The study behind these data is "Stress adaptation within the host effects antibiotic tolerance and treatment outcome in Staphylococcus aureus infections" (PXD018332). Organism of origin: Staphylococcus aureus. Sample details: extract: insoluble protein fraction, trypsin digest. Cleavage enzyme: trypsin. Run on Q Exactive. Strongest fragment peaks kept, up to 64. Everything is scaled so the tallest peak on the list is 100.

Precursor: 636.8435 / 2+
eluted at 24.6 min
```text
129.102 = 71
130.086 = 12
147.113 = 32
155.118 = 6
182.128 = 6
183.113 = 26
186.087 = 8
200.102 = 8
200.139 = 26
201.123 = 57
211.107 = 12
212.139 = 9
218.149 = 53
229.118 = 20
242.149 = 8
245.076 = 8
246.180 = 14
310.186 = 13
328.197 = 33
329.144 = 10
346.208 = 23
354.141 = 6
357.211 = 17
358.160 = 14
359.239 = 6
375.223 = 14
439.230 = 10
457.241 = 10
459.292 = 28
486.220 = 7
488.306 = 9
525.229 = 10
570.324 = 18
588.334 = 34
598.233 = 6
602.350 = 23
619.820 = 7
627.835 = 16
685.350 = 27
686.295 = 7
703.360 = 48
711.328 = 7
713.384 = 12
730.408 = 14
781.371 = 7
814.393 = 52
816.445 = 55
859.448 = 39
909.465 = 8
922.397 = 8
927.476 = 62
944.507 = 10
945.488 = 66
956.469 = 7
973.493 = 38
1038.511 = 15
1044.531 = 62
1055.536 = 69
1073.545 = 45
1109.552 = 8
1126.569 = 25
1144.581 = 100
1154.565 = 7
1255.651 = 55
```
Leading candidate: KAQELDELQAK (confidence 0.99)
Modified residues: none
Formula: C54H93N15O20
Monoisotopic mass: 1271.6721 Da
Precursor error: +0.2 ppm
Matched intensity: 71%
Backbone bonds with an ion: 10 of 10
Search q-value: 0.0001
From protein: Glutamyl-tRNA(Gln) amidotransferase subunit A (gatA, Q9RF07)
Protein positions: 54-64
Order not shown by the fragments: none
Peaks accounted for: 129.102 -> y1-H2O | 130.086 -> y1-NH3 | 147.113 -> y1 | 182.128 -> b2-H2O | 183.113 -> b2-NH3 | 200.102 -> int. AQ | 200.139 -> b2 | 201.123 -> y2-NH3 | 218.149 -> y2 | 242.149 -> int. LQ | 245.076 -> int. DE | 310.186 -> b3-H2O | 328.197 -> b3 | 329.144 -> int. AQE | 346.208 -> y3 | 358.160 -> int. ELD | 439.230 -> b4-H2O | 457.241 -> b4 | 459.292 -> y4 | 486.220 -> int. QELD | 570.324 -> b5 | 588.334 -> y5 | 627.835 -> precursor-H2O^2+ | 685.350 -> b6 | 703.360 -> y6 | 814.393 -> b7 | 816.445 -> y7 | 909.465 -> b8-H2O | 927.476 -> b8 | 945.488 -> y8 | 1038.511 -> b9-NH3 | 1055.536 -> b9 | 1073.545 -> y9 | 1109.552 -> b10-NH3 | 1126.569 -> b10 | 1144.581 -> y10
Probably mixed in: EVANEQNIEVK (2+, m/z 636.82): 229.118 -> b2 | 246.180 -> y2 | 375.223 -> y3 | 488.306 -> y4 | 602.350 -> y5 | 730.408 -> y6 | 859.448 -> y7 | 973.493 -> y8 | 1044.531 -> y9